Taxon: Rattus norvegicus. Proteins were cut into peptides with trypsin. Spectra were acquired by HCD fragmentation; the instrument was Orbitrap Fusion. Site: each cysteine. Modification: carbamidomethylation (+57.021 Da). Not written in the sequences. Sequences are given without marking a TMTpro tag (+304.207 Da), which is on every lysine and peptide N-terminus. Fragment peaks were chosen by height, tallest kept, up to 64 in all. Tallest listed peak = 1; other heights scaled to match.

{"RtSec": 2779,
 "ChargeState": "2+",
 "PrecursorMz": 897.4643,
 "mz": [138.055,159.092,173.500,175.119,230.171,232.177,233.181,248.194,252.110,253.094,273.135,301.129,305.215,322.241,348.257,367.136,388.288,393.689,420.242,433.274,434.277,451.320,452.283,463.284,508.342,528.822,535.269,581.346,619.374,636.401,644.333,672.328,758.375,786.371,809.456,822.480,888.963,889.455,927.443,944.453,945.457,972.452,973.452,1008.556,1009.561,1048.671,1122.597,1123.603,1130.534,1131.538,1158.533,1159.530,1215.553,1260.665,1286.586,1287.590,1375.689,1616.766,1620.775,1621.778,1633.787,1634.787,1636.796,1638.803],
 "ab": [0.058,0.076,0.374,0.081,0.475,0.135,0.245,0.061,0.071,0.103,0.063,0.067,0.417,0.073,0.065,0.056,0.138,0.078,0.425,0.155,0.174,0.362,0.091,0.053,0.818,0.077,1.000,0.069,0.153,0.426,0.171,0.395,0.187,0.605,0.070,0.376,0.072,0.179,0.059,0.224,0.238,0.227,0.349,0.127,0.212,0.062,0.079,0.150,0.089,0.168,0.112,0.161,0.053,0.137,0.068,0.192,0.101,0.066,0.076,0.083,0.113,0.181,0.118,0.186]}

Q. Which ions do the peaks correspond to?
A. 451.320 y1 +K, 508.342 y2 +G, 636.401 y3 +Q, 822.480 y4 +W, 1008.556 y5 +W, 1122.597 y6 +N, 420.242 b1 +D, 535.269 b2 +D, 672.328 b3 +H, 786.371 b4 +N, 393.689 b4++, 972.452 b5 +W, 1158.533 b6 +W, 1286.586 b7 +Q, 619.374 y3-NH3, 644.333 a3, 758.375 a4, 944.453 a5, 1130.534 a6, 252.110 internal HN, 253.094 internal DH, 273.135 internal NW-CO, 301.129 internal NW, 367.136 internal DHN, 159.092 W immonium, 305.215 whole tag, 945.457 a5 isotope

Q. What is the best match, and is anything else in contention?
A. DDHNWWQGK
How sure: 0.99

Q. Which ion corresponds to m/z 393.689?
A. m/z 393.689 is due to b4++, that is, the first 4 residues (DDHN), charge 2+.